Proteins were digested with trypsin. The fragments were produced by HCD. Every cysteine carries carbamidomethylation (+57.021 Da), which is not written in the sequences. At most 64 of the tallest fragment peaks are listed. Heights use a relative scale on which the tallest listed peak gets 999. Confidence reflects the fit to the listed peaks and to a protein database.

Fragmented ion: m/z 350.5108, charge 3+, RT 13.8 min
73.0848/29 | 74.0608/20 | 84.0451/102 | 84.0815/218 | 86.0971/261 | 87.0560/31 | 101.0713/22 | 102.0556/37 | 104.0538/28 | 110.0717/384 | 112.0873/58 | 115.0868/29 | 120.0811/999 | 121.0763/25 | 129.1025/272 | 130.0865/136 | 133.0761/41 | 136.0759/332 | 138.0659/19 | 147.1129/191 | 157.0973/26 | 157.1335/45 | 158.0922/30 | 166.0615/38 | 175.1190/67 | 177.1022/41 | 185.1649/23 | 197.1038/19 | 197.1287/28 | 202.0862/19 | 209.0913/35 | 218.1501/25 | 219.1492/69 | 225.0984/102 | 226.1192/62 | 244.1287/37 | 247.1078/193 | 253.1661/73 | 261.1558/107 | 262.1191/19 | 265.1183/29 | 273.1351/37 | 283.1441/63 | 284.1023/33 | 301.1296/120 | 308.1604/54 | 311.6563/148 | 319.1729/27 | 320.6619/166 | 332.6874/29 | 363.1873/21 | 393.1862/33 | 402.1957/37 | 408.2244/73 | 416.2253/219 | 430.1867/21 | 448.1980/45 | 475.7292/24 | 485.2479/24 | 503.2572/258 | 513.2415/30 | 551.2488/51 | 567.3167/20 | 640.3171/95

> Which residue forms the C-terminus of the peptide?
Arginine, symbol R.

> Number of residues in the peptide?
Length: 9 residues.

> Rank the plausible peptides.
VFYHSPSGR (confidence 0.99)

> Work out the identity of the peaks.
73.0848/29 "unknown" | 74.0608/20 "unknown" | 84.0451/102 "unknown" | 84.0815/218 "unknown" | 86.0971/261 "unknown" | 87.0560/31 "unknown" | 101.0713/22 "unknown" | 102.0556/37 "unknown" | 104.0538/28 "unknown" | 110.0717/384 "imm(H)" | 112.0873/58 "imm(R-NH3)" | 115.0868/29 "unknown" | 120.0811/999 "imm(F)" | 121.0763/25 "unknown" | 129.1025/272 "unknown" | 130.0865/136 "unknown" | 133.0761/41 "unknown" | 136.0759/332 "imm(Y)" | 138.0659/19 "unknown" | 147.1129/191 "unknown" | 157.0973/26 "unknown" | 157.1335/45 "unknown" | 158.0922/30 "y1-NH3" | 166.0615/38 "unknown" | 175.1190/67 "y1" | 177.1022/41 "unknown" | 185.1649/23 "unknown" | 197.1038/19 "int(HS-CO)" | 197.1287/28 "unknown" | 202.0862/19 "unknown" | 209.0913/35 "unknown" | 218.1501/25 "unknown" | 219.1492/69 "a2" | 225.0984/102 "int(HS)" | 226.1192/62 "unknown" | 244.1287/37 "unknown" | 247.1078/193 "unknown" | 253.1661/73 "unknown" | 261.1558/107 "unknown" | 262.1191/19 "unknown" | 265.1183/29 "unknown" | 273.1351/37 "int(YH-CO)" | 283.1441/63 "unknown" | 284.1023/33 "unknown" | 301.1296/120 "int(YH)" | 308.1604/54 "unknown" | 311.6563/148 "y6-H2O²⁺" | 319.1729/27 "y3" | 320.6619/166 "y6²⁺" | 332.6874/29 "unknown" | 363.1873/21 "unknown" | 393.1862/33 "y7-H2O²⁺" | 402.1957/37 "y7²⁺" | 408.2244/73 "unknown" | 416.2253/219 "y4" | 430.1867/21 "unknown" | 448.1980/45 "int(FYH)" | 475.7292/24 "y8²⁺" | 485.2479/24 "y5-H2O" | 503.2572/258 "y5" | 513.2415/30 "unknown" | 551.2488/51 "unknown" | 567.3167/20 "unknown" | 640.3171/95 "y6"

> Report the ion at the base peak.
m/z 120.0811 is assigned as imm(F), that is, the immonium ion of phenylalanine.

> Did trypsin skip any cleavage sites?
Missed cleavages: none.

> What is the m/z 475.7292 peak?
At m/z 475.7292: y8²⁺, corresponding to the last 8 residues (FYHSPSGR), charge 2+.